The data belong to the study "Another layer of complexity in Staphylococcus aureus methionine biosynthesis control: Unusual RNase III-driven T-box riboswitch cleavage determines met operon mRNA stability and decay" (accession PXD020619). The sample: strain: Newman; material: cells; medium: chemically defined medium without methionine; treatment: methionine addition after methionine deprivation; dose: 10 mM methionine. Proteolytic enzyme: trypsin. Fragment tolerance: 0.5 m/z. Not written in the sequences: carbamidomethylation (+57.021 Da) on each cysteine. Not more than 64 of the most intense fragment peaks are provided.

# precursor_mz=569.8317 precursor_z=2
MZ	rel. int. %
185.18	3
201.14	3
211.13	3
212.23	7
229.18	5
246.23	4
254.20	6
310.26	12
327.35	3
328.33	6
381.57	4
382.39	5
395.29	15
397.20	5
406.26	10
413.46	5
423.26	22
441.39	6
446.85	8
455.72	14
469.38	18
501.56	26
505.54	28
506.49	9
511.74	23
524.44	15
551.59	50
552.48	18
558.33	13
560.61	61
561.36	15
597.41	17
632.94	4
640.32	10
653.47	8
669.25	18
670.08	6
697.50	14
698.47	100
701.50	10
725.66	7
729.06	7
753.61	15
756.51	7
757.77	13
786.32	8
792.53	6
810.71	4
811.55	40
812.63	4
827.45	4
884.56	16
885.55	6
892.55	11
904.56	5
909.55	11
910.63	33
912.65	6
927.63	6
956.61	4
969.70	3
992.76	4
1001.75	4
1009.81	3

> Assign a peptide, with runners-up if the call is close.
EVVITQSGIGK[Label:13C(6)15N(2)] (99%)

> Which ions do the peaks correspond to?
* 201.14 = a2+
* 211.13 = b2-H2O+
* 212.23 = y2+
* 229.18 = b2+
* 310.26 = b3-H2O+
* 328.33 = b3+
* 382.39 = y4+
* 406.26 = y8++
* 413.46 = a4+
* 423.26 = b4-H2O+
* 441.39 = b4+
* 446.85 = y9-H2O++
* 469.38 = y5+
* 505.54 = y10++
* 524.44 = b5-H2O+
* 560.61 = precursor-H2O++
* 597.41 = y6+
* 653.47 = b6-NH3+
* 698.47 = y7+
* 811.55 = y8+
* 812.63 = y8+ 13C
* 892.55 = y9-H2O+
* 909.55 = b9-H2O+
* 910.63 = y9+
* 927.63 = b9+
* 956.61 = a10+
* 1009.81 = y10+

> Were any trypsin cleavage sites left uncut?
None were missed.

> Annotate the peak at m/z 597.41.
m/z 597.41, ion y6+, the last 6 residues (QSGIGK), charge 1+.

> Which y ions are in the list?
y2, y4, y5, y6, y7, y8, y9 and y10.

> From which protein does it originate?
5'-methylthioadenosine/S-adenosylhomocysteine nucleosidase (mtnN, A6QHE1), residues 41 to 51.